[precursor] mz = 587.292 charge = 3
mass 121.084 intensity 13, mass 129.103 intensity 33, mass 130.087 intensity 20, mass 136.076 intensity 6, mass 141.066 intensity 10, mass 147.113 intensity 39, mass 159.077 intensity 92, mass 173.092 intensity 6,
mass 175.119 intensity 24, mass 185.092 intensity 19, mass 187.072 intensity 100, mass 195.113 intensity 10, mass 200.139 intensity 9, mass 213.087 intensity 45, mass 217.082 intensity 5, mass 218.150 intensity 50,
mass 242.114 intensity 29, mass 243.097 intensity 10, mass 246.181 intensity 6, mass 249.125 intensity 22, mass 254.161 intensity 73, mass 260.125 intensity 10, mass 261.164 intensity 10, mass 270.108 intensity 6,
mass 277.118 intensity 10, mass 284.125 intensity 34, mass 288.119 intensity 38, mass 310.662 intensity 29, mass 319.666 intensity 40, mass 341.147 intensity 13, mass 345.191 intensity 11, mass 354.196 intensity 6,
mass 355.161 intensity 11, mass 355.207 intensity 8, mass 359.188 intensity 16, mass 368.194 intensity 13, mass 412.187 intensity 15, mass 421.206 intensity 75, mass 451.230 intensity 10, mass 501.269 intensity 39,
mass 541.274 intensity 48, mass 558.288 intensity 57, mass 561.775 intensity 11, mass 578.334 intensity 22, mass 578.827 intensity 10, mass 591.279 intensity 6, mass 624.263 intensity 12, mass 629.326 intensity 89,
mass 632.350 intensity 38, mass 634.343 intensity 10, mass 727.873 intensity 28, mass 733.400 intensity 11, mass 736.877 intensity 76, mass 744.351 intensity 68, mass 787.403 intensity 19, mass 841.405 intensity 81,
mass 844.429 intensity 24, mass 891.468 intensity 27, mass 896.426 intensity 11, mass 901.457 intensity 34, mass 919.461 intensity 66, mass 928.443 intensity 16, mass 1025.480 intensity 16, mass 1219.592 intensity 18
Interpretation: DATPRPPPSPDAGPGEAK (0.99)
Molecular formula: C75H118N22O27
Calculated monoisotopic mass: 1758.8537 Da
Bonds covered: 13 of 17
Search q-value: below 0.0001
Precursor neutral mass: 1758.854 Da
Order not fixed by the main ion series: D1-A2, P4-R5, P14-E16
Peaks accounted for: y(1)-18 = 129.103, y(1)-17 = 130.087, y(1) = 147.113, a(2) = 159.077, internal AT = 173.092, internal PS = 185.092, b(2) = 187.072, internal PP = 195.113, y(2)-18 = 200.139, internal PD = 213.087, y(2) = 218.150, internal PR = 254.161, a(3) = 260.125, b(3)-18 = 270.108, internal PDA = 284.125, b(3) = 288.119, b(6)-18^2 = 310.662, b(6)^2 = 319.666, internal PDAG = 341.147, internal PGEA = 355.161, internal TPR = 355.207, b(7)-18^2 = 359.188, b(7)^2 = 368.194, y(9)^2 = 421.206, b(9)-18^2 = 451.230, y(5) = 501.269, b(5) = 541.274, y(6) = 558.288, y(12)^2 = 561.775, internal PPPSPD = 591.279, y(7) = 629.326, internal PRPPPS = 632.350, y(15)-18^2 = 727.873, y(15)^2 = 736.877, y(8) = 744.351, y(16)^2 = 787.403, y(9) = 841.405, a(9) = 891.468, b(9)-18 = 901.457, b(9) = 919.461, y(10) = 928.443, y(13) = 1219.592

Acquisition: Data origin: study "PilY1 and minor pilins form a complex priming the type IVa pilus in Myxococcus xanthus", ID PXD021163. Taxonomy: Myxococcus xanthus DK 1622. Conditions of this sample: strain: DK1622 derivative. The sample was digested using trypsin. Instrument for these spectra: Q Exactive.